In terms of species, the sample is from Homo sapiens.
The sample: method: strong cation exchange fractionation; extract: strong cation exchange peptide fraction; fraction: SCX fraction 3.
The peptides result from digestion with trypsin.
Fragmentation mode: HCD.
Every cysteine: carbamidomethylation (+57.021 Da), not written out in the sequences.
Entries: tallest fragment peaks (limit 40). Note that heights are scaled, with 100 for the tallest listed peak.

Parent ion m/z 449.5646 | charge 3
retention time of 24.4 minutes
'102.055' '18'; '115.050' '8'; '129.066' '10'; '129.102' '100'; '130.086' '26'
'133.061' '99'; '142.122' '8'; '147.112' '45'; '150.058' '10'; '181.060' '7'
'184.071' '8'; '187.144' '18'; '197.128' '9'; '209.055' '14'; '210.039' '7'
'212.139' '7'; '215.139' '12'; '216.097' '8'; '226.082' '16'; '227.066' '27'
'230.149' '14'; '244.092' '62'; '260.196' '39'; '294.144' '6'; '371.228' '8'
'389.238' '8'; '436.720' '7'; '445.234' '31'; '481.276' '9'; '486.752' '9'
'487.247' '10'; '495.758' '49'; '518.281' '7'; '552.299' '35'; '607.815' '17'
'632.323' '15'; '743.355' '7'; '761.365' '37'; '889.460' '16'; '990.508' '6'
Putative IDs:
1. DQLTKENEELK (0.99)
Monoisotopic mass: 1345.6725 Da
Mass error: -0.4 ppm
Protein's organism: Homo sapiens
Observed mass: 1345.672 Da
Order not shown by the fragments: D1-Q2
What each peak is: 147.112 is y1, 260.196 is y2, 389.238 is y3, 518.281 is y4, 632.323 is y5, 761.365 is y6, 889.460 is y7, 445.234 is y7(2+), 990.508 is y8, 495.758 is y8(2+), 552.299 is y9(2+), 244.092 is b2, 129.102 is y1-H2O, 130.086 is y1-NH3, 371.228 is y3-H2O, 743.355 is y6-H2O, 436.720 is y7-NH3(2+), 486.752 is y8-H2O(2+), 487.247 is y8-NH3(2+), 607.815 is y10-NH3(2+), 226.082 is b2-H2O, 227.066 is b2-NH3, 216.097 is a2, 187.144 is int. LT-CO, 197.128 is int. LT-H2O, 212.139 is int. TK-H2O, 215.139 is int. LT, 230.149 is int. TK, 102.055 is imm. E